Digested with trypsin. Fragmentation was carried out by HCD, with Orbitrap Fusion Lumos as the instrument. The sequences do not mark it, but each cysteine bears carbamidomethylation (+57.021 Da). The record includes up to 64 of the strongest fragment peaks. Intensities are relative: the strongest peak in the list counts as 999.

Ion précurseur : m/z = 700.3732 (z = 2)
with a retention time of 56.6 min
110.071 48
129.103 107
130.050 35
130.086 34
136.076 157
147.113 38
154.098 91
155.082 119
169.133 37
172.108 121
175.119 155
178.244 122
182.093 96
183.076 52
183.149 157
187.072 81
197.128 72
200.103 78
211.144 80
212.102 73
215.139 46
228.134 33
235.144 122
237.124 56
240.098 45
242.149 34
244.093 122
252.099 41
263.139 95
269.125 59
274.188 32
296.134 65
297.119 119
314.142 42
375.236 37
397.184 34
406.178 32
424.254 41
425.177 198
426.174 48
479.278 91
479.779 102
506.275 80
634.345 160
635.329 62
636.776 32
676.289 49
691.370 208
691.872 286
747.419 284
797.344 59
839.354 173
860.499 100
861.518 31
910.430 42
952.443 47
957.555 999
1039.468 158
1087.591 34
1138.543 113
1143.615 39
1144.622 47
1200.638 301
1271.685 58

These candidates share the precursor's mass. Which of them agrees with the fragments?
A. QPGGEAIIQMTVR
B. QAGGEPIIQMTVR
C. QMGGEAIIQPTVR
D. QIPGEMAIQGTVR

Answer: B

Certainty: 0.99
Matched peaks:
ion	m/z
a2	172.108
y1	175.119
b2-H2O	182.093
b2-NH3	183.076
int PI-CO	183.149
int GE	187.072
b2	200.103
int PI	211.144
b3-NH3	240.098
int IQ	242.149
int GGE	244.093
y2	274.188
b4-H2O	296.134
b4-NH3	297.119
b4	314.142
y3	375.236
b5-H2O	425.177
y8(2+)	479.278
y8(2+) 13C	479.779
y4	506.275
y5	634.345
parent-H2O(2+)	691.370
parent-H2O(2+) 13C	691.872
y6	747.419
y7	860.499
y8	957.555
y10	1143.615
y10 13C	1144.622
y11	1200.638
y12	1271.685